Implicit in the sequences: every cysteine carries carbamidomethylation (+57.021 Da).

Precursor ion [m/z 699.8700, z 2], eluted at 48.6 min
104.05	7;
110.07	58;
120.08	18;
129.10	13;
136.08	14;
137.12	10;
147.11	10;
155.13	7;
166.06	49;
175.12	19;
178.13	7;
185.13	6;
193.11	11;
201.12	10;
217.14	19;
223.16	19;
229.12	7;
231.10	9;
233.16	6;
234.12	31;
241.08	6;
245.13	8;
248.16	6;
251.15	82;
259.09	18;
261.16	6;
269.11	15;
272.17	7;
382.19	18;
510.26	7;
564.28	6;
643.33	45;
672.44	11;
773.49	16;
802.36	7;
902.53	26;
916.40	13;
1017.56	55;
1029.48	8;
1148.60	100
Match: IHMDETGLTILR
Match probability: 0.99
Chemical formula: C60H103N17O19S; Monoisotopic mass: 1397.7337 Da; Share of listed intensity explained: 61%; Organism: Homo sapiens; Residues whose order the peaks leave open: G7-L11
Assigned peaks: 1148.60 [y10]; 251.15 [b2]; 110.07 [imm H]; 1017.56 [y9]; 643.33 [y11^2+]; 902.53 [y8]; 223.16 [a2]; 175.12 [y1]; 382.19 [b3]; 773.49 [y7]; 269.11 [int(HM)]; 672.44 [y6]; 231.10 [int(ET)]; 104.05 [imm M]

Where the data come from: The sample under study is from Homo sapiens. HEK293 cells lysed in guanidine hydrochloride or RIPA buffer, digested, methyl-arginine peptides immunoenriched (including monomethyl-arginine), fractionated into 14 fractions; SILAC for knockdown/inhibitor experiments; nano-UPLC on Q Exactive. Conditions of this sample: strain: HEK293; material: cells; extract: total proteome; method: SILAC labelling; fraction: 07. Cleaved with trypsin. Tandem mass spectra were obtained by HCD.